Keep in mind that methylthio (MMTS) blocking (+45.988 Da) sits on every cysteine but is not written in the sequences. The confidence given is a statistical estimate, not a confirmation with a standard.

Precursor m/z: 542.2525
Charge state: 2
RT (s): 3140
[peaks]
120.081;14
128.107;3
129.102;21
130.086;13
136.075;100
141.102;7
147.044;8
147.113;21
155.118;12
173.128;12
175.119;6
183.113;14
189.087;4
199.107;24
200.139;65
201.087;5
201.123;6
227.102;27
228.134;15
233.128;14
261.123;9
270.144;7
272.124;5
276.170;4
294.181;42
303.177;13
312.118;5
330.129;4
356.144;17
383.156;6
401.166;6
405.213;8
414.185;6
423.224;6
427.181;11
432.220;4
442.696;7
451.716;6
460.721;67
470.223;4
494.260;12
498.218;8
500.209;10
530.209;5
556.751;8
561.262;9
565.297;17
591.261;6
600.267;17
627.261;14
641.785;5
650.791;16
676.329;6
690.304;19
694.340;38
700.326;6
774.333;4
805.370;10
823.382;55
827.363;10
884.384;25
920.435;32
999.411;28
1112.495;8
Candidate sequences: {"YPEEAAEFK": 0.99}
Molecular formula: C50H70N10O17
Calculated monoisotopic mass: 1082.4920 Da
Precursor error: -1.5 ppm
Explained intensity: 62%
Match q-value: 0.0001
Protein: transketolase (AXG93_3340s1130, A0A176VV86)
Position in protein: 534-542
Protein's organism: Marchantia polymorpha
Neutral mass: 1082.490 Da
Residues whose order the peaks leave open: none
Interpreted peaks:
| m/z | ion |
|---|---|
| 120.08 | Imm-F |
| 129.10 | y1-18 |
| 130.09 | y1-17 |
| 136.08 | Imm-Y |
| 147.11 | y1 |
| 199.11 | internal PE-28 |
| 201.09 | internal EA |
| 227.10 | internal PE |
| 233.13 | a2 |
| 261.12 | b2 |
| 272.12 | internal EAA |
| 276.17 | y2-18 |
| 294.18 | y2 |
| 312.12 | internal EEA-18 |
| 330.13 | internal EEA |
| 356.14 | internal PEE |
| 401.17 | internal EEAA |
| 405.21 | y3-18 |
| 423.22 | y3 |
| 427.18 | internal PEEA |
| 451.72 | y8-18^2 |
| 460.72 | y8^2 |
| 494.26 | y4 |
| 498.22 | internal PEEAA |
| 565.30 | y5 |
| 627.26 | internal PEEAAE |
| 676.33 | y6-18 |
| 694.34 | y6 |
| 805.37 | y7-18 |
| 823.38 | y7 |
| 920.44 | y8 |
Likely interfering peptide: NIVTSLDGHEEEQR, 3+, precursor 542.93. Ions: y1 175.12, b2 228.13, y2 303.18, y3 432.22, y4 561.26, y5 690.30, y6 827.36, y7 884.38, y8 999.41, y9 1112.50

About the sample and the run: Sample: Marchantia polymorpha. enzyme=trypsin. Mass spectrometer: Orbitrap Exploris 480. Fragmentation method: HCD.